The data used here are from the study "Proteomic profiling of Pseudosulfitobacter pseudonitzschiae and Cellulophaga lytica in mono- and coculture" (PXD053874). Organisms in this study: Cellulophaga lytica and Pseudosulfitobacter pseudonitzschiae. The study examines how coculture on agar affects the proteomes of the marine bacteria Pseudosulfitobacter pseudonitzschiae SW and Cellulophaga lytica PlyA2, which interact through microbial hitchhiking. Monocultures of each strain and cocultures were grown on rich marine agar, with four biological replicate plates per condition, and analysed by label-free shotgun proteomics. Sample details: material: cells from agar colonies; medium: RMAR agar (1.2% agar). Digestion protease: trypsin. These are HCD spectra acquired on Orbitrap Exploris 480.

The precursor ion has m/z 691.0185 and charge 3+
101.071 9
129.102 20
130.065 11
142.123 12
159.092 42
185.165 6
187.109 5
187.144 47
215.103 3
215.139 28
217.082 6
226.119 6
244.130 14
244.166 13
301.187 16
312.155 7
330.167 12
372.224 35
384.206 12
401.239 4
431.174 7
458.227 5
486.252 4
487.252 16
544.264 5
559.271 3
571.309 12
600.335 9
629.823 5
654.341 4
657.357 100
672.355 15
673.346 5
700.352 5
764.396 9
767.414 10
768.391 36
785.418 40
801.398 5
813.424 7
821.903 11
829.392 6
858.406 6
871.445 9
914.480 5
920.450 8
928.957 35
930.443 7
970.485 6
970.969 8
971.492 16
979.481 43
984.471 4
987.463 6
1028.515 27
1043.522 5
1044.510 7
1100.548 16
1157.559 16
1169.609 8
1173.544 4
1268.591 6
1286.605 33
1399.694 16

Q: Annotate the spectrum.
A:
- y2, 244.166
- y3, 301.187
- y4, 372.224
- y5, 487.252
- y5++, 244.130
- y6, 600.335
- y7, 657.357
- y8, 785.418
- y9, 971.492
- y9++, 486.252
- y10, 1028.515
- y11, 1157.559
- y13, 1399.694
- y13++, 700.352
- y14++, 764.396
- y15++, 821.903
- y16++, 871.445
- y17++, 928.957
- y18++, 979.481
- b2, 215.139
- b3, 330.167
- b5, 544.264
- b6, 672.355
- b8, 914.480
- b9, 1043.522
- b10, 1100.548
- y1-H2O, 129.102
- y8-H2O, 767.414
- y8-NH3, 768.391
- y8-H2O++, 384.206
- y17-NH3++, 920.450
- y18-H2O++, 970.485
- y18-NH3++, 970.969
- b3-H2O, 312.155
- b6-H2O, 654.341
- a2, 187.144
- int(DV-CO), 187.109
- int(DV), 215.103
- int(TD), 217.082
- int(AGP), 226.119
- int(DVDK), 458.227
- imm Q, 101.071
- imm W, 159.092

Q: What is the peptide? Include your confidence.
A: ITDVDKIEEGWQGLDAGPK
Probability correct: 0.99

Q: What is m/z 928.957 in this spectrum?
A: The identity of the m/z 928.957 peak is y17++: the last 17 residues (DVDKIEEGWQGLDAGPK), charge 2+.